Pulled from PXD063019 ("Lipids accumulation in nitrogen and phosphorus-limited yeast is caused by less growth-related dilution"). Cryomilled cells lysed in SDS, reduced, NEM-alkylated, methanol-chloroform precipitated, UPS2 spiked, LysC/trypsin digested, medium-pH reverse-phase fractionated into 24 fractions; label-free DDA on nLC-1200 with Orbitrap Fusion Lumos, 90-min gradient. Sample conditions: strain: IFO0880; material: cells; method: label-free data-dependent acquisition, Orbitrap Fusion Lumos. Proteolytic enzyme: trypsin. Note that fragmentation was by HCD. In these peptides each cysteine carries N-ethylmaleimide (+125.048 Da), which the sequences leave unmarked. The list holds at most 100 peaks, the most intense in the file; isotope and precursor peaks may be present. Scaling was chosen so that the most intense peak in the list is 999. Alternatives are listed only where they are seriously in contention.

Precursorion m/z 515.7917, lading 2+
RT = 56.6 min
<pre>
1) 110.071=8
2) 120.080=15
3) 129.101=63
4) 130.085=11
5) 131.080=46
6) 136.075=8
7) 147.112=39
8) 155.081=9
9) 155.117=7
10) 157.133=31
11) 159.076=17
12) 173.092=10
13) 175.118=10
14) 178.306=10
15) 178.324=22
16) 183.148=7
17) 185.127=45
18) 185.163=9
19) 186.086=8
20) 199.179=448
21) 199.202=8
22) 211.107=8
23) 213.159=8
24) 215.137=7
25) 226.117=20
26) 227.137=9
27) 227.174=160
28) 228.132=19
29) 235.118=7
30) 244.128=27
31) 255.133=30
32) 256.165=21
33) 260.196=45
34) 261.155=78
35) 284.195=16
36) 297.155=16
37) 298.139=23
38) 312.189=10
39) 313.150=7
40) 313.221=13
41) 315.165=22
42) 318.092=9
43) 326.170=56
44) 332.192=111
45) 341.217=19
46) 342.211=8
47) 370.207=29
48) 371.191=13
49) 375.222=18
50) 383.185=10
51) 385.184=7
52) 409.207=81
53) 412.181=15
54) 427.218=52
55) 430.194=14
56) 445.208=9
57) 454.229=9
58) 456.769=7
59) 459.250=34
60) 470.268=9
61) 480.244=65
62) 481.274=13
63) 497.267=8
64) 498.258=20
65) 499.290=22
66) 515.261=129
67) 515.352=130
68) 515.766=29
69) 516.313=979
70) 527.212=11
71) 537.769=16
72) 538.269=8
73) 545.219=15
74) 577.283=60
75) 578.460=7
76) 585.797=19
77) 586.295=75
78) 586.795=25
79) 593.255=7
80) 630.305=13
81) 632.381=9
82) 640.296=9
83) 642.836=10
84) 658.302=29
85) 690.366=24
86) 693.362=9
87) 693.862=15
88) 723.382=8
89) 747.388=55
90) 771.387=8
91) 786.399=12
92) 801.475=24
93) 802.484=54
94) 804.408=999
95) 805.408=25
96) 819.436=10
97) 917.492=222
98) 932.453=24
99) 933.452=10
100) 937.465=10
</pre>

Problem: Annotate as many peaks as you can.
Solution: 147.11 = y1, 260.20 = y2, 375.22 = y3, 577.28 = y5, 690.37 = y6, 747.39 = y7, 804.41 = y8, 917.49 = y9, 459.25 = y9++, 227.17 = b2, 284.20 = b3, 341.22 = b4, 771.39 = b8, 129.10 = y1-H2O, 130.09 = y1-NH3, 786.40 = y8-H2O, 199.18 = a2, 313.22 = a4, 228.13 = LGG internal, 315.17 = GGLS internal, 318.09 = SDD internal, 805.41 = y8 isotope

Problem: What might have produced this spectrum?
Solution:
#1 ILGGLSDDLK, confident